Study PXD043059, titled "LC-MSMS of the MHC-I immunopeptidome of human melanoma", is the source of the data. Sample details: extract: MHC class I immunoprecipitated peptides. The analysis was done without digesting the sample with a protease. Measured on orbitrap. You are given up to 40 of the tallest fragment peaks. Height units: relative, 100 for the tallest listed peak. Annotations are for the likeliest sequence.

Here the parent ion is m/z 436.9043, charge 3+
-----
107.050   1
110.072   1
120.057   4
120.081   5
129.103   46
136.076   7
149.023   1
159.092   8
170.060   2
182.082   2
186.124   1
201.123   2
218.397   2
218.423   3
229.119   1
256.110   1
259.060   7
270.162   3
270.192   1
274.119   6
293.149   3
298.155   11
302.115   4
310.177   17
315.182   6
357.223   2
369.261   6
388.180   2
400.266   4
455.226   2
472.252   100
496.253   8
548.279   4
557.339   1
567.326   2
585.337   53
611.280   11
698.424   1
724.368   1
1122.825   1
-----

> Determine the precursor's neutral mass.
1307.691 Da, calculated as (m/z − 1.00728) × 3.

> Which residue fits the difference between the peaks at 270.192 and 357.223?
The spacing of 87.031 matches serine (S), whose residue mass is 87.032.

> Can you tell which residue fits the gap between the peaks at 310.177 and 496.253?
The gap equals 186.076 and corresponds to tryptophan (W), which has a residue mass of 186.079.

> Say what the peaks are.
  182.08 y1 +Y
  310.18 y2 +K
  496.25 y3 +W
  611.28 y4 +D
  724.37 y5 +L
  270.19 b2 +RL
  357.22 b3 +S
  472.25 b4 +D
  585.34 b5 +L
  698.42 b6 +L
  293.15 y2-NH3
  455.23 b4-NH3
  567.33 b5-H2O
  557.34 a5
  201.12 int(LS)
  229.12 int(DL)
  274.12 int(DW-CO)
  302.12 int(DW)
  315.18 int(WK)
  136.08 Y immonium
  159.09 W immonium

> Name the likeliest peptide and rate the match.
RLSDLLDWKY
Confidence: 0.99